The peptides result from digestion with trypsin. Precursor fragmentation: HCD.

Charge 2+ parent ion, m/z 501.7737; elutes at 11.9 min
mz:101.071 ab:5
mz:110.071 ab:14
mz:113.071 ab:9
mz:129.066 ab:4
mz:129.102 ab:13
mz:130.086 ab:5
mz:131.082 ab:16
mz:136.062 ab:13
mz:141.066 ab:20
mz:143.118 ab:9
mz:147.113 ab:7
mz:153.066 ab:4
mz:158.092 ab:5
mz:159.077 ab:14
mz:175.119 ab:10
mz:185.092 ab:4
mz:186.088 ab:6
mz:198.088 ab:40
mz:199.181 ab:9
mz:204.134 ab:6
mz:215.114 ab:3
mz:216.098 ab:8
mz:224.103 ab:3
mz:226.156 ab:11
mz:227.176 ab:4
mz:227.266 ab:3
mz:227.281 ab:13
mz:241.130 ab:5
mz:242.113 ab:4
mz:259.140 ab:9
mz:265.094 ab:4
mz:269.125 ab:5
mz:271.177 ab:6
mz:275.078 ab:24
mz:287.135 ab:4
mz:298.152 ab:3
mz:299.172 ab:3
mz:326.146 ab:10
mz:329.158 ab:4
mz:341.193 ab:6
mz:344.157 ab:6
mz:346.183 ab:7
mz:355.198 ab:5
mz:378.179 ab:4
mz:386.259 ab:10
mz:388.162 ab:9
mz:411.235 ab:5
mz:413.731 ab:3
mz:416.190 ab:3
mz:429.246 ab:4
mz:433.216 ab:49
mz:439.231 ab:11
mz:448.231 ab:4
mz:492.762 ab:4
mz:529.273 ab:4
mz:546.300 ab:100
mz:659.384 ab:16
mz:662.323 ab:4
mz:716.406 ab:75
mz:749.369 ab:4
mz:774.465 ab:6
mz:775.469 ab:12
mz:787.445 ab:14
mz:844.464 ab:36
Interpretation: GTGAGIISNGR, very likely
Mods: none; Molecular formula: C40H71N15O15; Precursor error: +7.4 ppm; Bond coverage: 8 of 10; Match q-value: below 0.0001; Order not shown by the fragments: G1-T2, N9-G10
Ion assignments:
546.300 y5
716.406 y7
433.216 y4
198.088 b3-18
844.464 y9
141.066 b2-18
659.384 y6
131.082 a2
787.445 y8
159.077 b2
439.231 b6-18
326.146 b5-18
175.119 y1
199.181 internal-II-28
259.140 a4
216.098 b3
346.183 y3
186.088 internal-GAG
344.157 b5
101.071 internal-GA-28
158.092 y1-17
269.125 b4-18
287.135 b4
529.273 y5-17
227.176 internal-II
329.158 y3-17
129.066 internal-GA
492.762 precursor-18^2
413.731 y9-18^2
215.114 y2-17
299.172 internal-GAGI
416.190 y4-17